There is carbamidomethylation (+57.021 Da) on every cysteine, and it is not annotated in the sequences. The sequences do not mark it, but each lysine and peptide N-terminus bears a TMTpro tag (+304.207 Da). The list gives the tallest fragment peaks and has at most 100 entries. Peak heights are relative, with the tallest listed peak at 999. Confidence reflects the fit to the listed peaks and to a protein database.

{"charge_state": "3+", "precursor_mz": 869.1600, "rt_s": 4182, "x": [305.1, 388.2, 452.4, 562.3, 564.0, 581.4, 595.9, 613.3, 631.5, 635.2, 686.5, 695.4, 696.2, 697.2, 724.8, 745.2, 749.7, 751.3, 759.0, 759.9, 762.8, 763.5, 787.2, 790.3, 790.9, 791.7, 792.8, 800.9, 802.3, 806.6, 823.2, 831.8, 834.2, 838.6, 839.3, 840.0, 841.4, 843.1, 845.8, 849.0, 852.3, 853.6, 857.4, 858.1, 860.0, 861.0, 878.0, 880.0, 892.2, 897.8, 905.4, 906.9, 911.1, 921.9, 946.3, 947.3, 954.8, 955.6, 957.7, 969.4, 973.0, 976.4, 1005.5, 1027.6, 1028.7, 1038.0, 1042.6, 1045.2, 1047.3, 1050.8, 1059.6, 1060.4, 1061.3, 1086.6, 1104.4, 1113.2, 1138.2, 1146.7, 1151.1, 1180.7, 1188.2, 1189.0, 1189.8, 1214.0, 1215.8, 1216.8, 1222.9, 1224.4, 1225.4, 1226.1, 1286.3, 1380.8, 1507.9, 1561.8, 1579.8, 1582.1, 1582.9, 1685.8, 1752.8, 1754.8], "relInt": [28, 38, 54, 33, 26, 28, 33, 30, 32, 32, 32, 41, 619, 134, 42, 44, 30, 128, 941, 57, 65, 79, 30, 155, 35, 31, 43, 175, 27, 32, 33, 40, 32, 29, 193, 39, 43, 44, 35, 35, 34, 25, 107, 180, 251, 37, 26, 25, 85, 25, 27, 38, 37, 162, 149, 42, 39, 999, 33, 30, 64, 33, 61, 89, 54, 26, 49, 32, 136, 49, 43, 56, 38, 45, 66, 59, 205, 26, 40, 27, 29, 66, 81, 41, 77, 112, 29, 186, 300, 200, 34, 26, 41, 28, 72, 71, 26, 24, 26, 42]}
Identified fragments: 892.2: y5 | 1005.5: y6 +I | 1104.4: y7 +V | 1380.8: y9 +FE | 906.9: y10(2+) +K | 955.6: y11(2+) +P | 452.4: b1 +F | 696.2: b3 +ED | 1225.4: b5 +PK | 751.3: b7(2+) +FE | 800.9: b8(2+) +V | 857.4: b9(2+) +I | 921.9: b10(2+) +E | 1138.2: b11(2+) +K | 759.0: b11(3+) | 946.3: y11-H2O(2+) | 697.2: b3 iso1
Peptide matches: {"FEDPKFEVIEKP(ox)QA": "70%", "something unlisted": "30%"}

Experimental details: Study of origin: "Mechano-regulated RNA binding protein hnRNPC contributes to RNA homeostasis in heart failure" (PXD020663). The sample was obtained from Homo sapiens. The enzyme used for digestion was trypsin. The peptide ions were fragmented by CID; the mass spectrometer was Orbitrap Fusion Lumos. MS2 resolution: low (0.5 m/z tolerance).